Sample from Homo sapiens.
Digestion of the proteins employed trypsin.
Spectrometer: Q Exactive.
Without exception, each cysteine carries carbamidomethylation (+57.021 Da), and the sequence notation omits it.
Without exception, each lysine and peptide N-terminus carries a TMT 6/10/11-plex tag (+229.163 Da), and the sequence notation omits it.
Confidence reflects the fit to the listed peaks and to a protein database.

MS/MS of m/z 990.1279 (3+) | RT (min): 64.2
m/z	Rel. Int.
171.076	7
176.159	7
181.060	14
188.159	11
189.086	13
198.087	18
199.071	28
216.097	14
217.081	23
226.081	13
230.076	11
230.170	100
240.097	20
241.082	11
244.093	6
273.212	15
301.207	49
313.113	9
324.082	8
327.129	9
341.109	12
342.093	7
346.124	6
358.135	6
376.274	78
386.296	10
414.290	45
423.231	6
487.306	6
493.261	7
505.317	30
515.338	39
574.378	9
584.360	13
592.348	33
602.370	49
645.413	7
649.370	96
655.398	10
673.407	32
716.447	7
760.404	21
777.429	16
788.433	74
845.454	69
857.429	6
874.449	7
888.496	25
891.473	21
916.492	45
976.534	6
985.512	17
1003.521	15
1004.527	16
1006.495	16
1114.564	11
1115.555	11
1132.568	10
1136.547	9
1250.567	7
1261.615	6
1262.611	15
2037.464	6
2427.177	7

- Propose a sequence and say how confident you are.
  1. ALTSADGASEEQSQNDEDNQGSEK 0.99

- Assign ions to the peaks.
  171.076 → internal TS-18
189.086 → internal TS
198.087 → internal QS-18
199.071 → internal SE-18
216.097 → internal QS
217.081 → internal SE
230.076 → internal ND
230.170 → whole tag
244.093 → internal ADG
273.212 → a1
301.207 → b1
346.124 → internal SEE
358.135 → internal QND
376.274 → y1
386.296 → a2
414.290 → b2
487.306 → y2-18
505.317 → y2
515.338 → b3
574.378 → a4
584.360 → b4-18
592.348 → y3
602.370 → b4
645.413 → a5
649.370 → y4
655.398 → b5-18
673.407 → b5
760.404 → y5-17
777.429 → y5
788.433 → b6
845.454 → b7
874.449 → y6-17
888.496 → a8
891.473 → y6
916.492 → b8
985.512 → b9-18
1003.521 → b9
1004.527 → b9 isotope
1006.495 → y7
1114.564 → b10-18
1132.568 → b10
1250.567 → y9
1261.615 → b11